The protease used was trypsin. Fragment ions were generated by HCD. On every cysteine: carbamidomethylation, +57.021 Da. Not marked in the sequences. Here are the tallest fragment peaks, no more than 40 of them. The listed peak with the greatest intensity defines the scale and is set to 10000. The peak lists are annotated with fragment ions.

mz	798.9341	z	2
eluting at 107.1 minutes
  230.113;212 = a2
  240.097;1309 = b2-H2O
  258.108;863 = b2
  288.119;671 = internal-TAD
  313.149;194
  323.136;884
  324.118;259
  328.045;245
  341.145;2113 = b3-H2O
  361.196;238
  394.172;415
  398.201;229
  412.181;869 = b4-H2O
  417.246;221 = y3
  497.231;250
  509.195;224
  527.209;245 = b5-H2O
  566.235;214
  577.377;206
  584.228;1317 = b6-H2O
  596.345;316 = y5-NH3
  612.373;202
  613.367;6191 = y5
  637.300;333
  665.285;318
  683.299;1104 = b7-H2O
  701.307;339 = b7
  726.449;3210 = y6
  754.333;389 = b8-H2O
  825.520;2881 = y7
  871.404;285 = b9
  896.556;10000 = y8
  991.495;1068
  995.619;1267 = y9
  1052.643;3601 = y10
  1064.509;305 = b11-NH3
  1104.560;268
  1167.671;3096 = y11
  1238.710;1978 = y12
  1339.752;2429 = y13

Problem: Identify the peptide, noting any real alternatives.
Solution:
  EQTADGVAVIPVLQ[Deamidated]R, probability 99%

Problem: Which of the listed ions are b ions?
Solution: b2, b7 and b9.

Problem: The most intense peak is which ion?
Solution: The annotation at m/z 896.556 is y8, which stands for the last 8 residues (AVIPVLQR), charge 1+.